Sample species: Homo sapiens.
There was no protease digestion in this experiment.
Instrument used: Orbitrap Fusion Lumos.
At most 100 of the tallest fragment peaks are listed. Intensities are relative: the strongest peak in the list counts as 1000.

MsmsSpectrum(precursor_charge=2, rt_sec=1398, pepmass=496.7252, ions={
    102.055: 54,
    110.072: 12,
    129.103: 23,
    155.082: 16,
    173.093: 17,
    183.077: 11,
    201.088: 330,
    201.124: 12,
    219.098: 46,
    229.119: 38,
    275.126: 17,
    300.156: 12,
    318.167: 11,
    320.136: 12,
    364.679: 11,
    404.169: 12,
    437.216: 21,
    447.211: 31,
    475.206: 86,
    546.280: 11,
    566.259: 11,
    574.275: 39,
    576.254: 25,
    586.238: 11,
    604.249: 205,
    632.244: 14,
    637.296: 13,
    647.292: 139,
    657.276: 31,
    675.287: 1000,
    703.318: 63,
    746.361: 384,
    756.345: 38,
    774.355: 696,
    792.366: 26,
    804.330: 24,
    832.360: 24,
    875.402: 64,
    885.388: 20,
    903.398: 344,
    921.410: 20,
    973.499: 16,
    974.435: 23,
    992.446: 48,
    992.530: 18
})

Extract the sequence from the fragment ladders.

The precursor, m/z 496.7252 with charge state 2+, has neutral mass 991.436 Da.

We read the y series from the C-terminus, starting from water plus a proton (19.018):
y2 219.098: +200.080 = a gap, perhaps A + E, or C + P
y3 318.167: +99.069 = V
y ion 792.366: +474.199 = unidentified residues
y ion 921.410: +129.044 = E
From: last y ion; to: whole peptide (MH+); difference: 71.03 = A

Reading from the N-terminal end, the b series starts at a proton (1.007):
b2 201.088: +200.081 = a gap, perhaps A + E, or C + P
b4 475.206: +274.118 = tentatively H + H
b5 604.249: +129.043 = E
b6 675.287: +71.038 = A
b7 774.355: +99.068 = V
b8 903.398: +129.043 = E
Last b ion to MH+ minus water: 71.03 = A

The steps fix AE<gap 274.118>EAVEA, where a mass stands for residues that they leave open.

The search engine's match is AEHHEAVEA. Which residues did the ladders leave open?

HH weighs 274.118, for the gap of 274.118.
Its calculated mass is 991.436 Da, and the precursor gives 991.436.

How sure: secure, 99%
Labelled peaks: 102.055 imm E; 110.072 imm H; 173.093 a2; 183.077 b2-H2O; 201.088 b2; 201.124 int(VE-CO); 219.098 y2; 229.119 int(VE); 275.126 int(HH); 300.156 y3-H2O; 318.167 y3; 320.136 b3-H2O; 404.169 int(EHH); 437.216 int(HEAV); 447.211 a4; 475.206 b4; 576.254 a5; 586.238 b5-H2O; 604.249 b5; 637.296 y6-H2O; 647.292 a6; 657.276 b6-H2O; 675.287 b6; 746.361 a7; 756.345 b7-H2O; 774.355 b7; 792.366 y7; 875.402 a8; 885.388 b8-H2O; 903.398 b8; 921.410 y8; 992.446 prec